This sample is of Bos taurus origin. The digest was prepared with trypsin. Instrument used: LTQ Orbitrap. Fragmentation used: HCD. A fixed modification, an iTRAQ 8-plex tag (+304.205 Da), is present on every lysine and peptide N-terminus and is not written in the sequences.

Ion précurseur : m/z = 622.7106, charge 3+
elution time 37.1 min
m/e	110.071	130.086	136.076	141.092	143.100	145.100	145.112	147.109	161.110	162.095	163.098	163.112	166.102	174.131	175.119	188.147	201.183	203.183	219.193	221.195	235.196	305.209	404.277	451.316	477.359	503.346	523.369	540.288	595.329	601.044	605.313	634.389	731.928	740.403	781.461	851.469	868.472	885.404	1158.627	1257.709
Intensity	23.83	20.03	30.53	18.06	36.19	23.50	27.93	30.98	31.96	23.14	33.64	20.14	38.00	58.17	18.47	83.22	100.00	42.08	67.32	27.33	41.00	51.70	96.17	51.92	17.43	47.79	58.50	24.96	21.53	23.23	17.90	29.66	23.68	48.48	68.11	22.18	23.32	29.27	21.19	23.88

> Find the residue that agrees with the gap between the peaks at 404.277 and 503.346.
The peaks are 99.069 apart, matching valine (V) with residue mass 99.068.

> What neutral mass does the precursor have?
The expression (m/z − 1.00728) × 3 evaluates to 1865.110 Da.

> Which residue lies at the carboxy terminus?
Lysine, symbol K.

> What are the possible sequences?
VVMYEGKK
Probability: 95%

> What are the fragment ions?
136.076 immonium Y, 305.209 tag ion, 404.277 b1, 451.316 y1, 503.346 b2, 634.389 b3, 731.928 y7(2+)

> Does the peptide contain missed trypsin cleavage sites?
1 left uncut: after K7.

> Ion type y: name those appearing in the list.
y1 and y7.

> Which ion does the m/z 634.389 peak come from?
At m/z 634.389: b3, corresponding to the first 3 residues (VVM), charge 1+.

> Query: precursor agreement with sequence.
The m/z calculates to 622.7144, so the error is -6.0 ppm.